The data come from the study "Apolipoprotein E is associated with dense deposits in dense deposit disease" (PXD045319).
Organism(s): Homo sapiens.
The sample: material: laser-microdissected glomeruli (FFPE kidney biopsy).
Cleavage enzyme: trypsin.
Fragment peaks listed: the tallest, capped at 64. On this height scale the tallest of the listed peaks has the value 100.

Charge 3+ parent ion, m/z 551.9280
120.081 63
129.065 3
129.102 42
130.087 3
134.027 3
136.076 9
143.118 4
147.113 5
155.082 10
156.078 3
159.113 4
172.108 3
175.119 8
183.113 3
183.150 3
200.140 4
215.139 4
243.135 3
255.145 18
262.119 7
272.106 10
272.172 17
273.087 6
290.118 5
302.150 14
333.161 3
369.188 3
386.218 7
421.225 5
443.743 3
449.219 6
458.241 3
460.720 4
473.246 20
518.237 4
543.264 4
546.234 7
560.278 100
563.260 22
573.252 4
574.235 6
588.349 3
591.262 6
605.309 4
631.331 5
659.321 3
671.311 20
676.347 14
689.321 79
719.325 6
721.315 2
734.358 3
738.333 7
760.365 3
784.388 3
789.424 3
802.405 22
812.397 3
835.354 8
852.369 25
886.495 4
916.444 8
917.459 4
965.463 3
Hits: none found
Precursor neutral mass: 1652.762 Da